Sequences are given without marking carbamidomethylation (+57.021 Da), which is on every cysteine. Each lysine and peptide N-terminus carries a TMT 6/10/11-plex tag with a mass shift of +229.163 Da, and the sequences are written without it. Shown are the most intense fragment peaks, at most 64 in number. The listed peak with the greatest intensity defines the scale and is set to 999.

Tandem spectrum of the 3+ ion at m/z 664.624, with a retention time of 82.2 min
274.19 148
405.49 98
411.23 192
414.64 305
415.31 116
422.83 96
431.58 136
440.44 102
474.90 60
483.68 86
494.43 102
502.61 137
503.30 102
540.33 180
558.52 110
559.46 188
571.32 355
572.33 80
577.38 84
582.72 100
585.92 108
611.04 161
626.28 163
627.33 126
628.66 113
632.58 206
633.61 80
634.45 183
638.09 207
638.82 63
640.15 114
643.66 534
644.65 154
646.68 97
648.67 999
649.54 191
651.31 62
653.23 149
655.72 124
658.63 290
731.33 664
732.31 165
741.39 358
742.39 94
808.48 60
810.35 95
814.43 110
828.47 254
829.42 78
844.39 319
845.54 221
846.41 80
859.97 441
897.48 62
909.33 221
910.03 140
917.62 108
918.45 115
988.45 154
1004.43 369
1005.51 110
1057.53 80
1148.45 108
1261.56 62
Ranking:
  FYSNSCCLCCHVR | 0.99
Modifications: only the fixed ones
Formula: C79[13C]4H127N24[15N]O24S4
Calculated monoisotopic mass: 1990.8473 Da
Source protein: Lysosomal-associated transmembrane protein 4B (LAPTM4B, Q86VI4)
Protein positions: 101-113
Protein's organism: Homo sapiens
Precursor neutral mass: 1990.850 Da
Stretches of unproven order: S3-N4
Fragment ions:
274.19 148 y2
405.49 98 none
411.23 192 y3
414.64 305 none
415.31 116 none
422.83 96 y6^2
431.58 136 none
440.44 102 none
474.90 60 none
483.68 86 none
494.43 102 none
502.61 137 y7^2
503.30 102 none
540.33 180 b2
558.52 110 none
559.46 188 none
571.32 355 y4
572.33 80 y4+i
577.38 84 none
582.72 100 y8^2
585.92 108 none
611.04 161 none
626.28 163 y9^2
627.33 126 none
628.66 113 none
632.58 206 none
633.61 80 none
634.45 183 none
638.09 207 none
638.82 63 none
640.15 114 none
643.66 534 none
644.65 154 none
646.68 97 none
648.67 999 none
649.54 191 none
651.31 62 none
653.23 149 none
655.72 124 none
658.63 290 parent-H2O^3
731.33 664 y5
732.31 165 y5+i
741.39 358 b4
742.39 94 b4+i
808.48 60 y12^2
810.35 95 b5-H2O
814.43 110 none
828.47 254 b5
829.42 78 b5+i
844.39 319 y6
845.54 221 y6+i
846.41 80 none
859.97 441 b11^2
897.48 62 none
909.33 221 b12^2
910.03 140 none
917.62 108 none
918.45 115 none
988.45 154 b6
1004.43 369 y7
1005.51 110 y7+i
1057.53 80 none
1148.45 108 b7
1261.56 62 b8

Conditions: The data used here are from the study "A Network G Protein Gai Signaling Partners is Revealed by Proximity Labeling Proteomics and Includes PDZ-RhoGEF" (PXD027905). Source species: Homo sapiens. The peptides result from digestion with trypsin. The instrument in this experiment was Orbitrap Fusion; ions were fragmented by CID. Fragment m/z values are accurate only to about 0.5.